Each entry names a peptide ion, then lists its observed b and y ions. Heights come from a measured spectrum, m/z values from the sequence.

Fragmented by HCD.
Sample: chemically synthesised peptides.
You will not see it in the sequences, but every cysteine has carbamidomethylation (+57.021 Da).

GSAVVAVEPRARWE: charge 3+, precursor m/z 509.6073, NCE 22
145.061 = 30 b2+
216.098 = 50 b3+
315.166 = 120 b4+
407.720 = 30 y6++
414.235 = 40 b5+
472.241 = 20 y7++
485.272 = 10 b6+
521.775 = 90 y8++
557.294 = 410 y9++
606.828 = 999 y10++
656.362 = 280 y11++
691.881 = 160 y12++

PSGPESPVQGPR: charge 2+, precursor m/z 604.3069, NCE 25
185.092 = 400 b2+
242.114 = 260 b3+
272.172 = 40 y2+
327.190 = 10 y6++
329.193 = 220 y3+
370.706 = 10 y7++
457.252 = 130 y4+
468.209 = 250 b5+
483.754 = 450 y9++
512.265 = 879 y10++
555.241 = 260 b6+
555.781 = 360 y11++
653.373 = 999 y6+
740.405 = 569 y7+
751.362 = 40 b8+
869.448 = 110 y8+
879.421 = 80 b9+
966.500 = 390 y9+
1023.522 = 679 y10+
1110.554 = 470 y11+

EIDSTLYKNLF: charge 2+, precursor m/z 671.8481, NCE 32
166.086 = 999 y1+
243.134 = 419 b2+
279.170 = 108 y2+
358.161 = 257 b3+
393.213 = 27 y3+
521.308 = 391 y4+
546.241 = 54 b5+
659.325 = 40 b6+
684.372 = 297 y5+
797.456 = 135 y6+
822.388 = 189 b7+
950.483 = 67 b8+
985.535 = 95 y8+
1064.526 = 203 b9+
1100.562 = 149 y9+
1177.610 = 135 b10+

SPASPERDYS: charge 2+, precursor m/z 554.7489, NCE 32
106.050 = 40 y1+
185.092 = 450 b2+
256.129 = 400 b3+
343.161 = 200 b4+
383.672 = 160 y6++
420.696 = 40 b8++
427.188 = 50 y7++
440.214 = 20 b5+
502.228 = 110 b9++
511.233 = 340 y9++
540.241 = 50 y4+
669.284 = 40 y5+
725.358 = 30 b7+
766.337 = 999 y6+
840.385 = 40 b8+
853.369 = 629 y7+
924.406 = 659 y8+
1021.458 = 30 y9+

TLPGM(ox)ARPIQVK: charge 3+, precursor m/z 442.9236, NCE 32
147.113 = 290 y1+
215.139 = 232 b2+
246.181 = 163 y2+
374.240 = 23 y3+
406.261 = 35 y7++
479.779 = 23 y8++
508.289 = 244 y9++
556.816 = 999 y10++
584.377 = 70 y5+
613.358 = 12 y11++
811.515 = 35 y7+
958.550 = 12 y8+
1015.572 = 46 y9+

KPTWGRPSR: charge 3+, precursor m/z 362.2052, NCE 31
175.119 = 80 y1+
262.151 = 10 y2+
286.667 = 20 y5++
359.204 = 100 y3+
379.706 = 100 y6++
430.230 = 220 y7++
478.757 = 999 y8++
572.326 = 10 y5+
758.406 = 30 y6+
859.453 = 20 y7+

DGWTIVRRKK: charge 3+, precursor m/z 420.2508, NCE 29
147.113 = 20 y1+
173.056 = 60 b2+
343.743 = 20 y5++
359.135 = 20 b3+
400.285 = 110 y6++
450.809 = 999 y7++
543.848 = 460 y8++
556.820 = 30 b9++
572.359 = 200 y9++